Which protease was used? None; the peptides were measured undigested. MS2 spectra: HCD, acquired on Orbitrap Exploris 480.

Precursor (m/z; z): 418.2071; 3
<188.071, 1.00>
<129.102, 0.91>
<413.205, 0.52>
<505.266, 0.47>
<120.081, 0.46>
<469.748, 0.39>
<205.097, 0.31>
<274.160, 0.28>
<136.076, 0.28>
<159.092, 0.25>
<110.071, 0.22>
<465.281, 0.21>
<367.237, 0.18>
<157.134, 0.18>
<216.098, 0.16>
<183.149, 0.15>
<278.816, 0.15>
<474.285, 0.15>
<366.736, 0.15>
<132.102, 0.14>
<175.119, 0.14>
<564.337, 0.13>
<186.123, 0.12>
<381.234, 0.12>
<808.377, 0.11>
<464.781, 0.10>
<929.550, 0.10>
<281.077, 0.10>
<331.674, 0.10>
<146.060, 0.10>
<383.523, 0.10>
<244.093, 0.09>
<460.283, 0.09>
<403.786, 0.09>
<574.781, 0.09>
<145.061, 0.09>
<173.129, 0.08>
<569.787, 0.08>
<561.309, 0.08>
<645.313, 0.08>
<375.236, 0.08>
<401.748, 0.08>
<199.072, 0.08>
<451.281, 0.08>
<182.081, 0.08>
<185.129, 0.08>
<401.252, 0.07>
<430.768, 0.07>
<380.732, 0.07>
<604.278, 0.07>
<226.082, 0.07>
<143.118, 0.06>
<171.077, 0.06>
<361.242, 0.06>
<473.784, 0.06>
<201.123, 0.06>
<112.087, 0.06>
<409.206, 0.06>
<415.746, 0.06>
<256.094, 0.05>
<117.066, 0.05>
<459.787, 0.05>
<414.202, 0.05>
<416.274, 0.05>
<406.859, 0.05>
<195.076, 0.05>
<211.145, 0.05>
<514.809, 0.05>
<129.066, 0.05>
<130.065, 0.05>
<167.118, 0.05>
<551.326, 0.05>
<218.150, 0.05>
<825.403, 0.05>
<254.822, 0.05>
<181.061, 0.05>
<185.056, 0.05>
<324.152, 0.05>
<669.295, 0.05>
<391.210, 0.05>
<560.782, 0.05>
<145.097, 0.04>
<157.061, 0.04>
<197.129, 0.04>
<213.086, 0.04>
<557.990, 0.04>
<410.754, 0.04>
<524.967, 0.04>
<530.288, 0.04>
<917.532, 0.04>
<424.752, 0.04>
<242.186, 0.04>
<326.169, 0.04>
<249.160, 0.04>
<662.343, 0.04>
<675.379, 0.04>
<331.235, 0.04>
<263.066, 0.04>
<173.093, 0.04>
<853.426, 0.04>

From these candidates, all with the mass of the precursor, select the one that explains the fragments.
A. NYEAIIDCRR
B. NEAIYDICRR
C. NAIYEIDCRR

B = NEAIYDICRR.

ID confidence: 99%
Matched peaks:
mz,ion
175.119,y1 +R
274.160,y4^2 +ICR
662.343,y5 +D
331.674,y5^2
825.403,y6 +Y
413.205,y6^2
469.748,y7^2 +I
505.266,y8^2 +A
569.787,y9^2 +E
244.093,b2 +NE
530.288,y4-NH3
645.313,y5-NH3
808.377,y6-NH3
560.782,y9-H2O^2
226.082,b2-H2O
216.098,a2
112.087,imm. R-NH3
136.076,imm. Y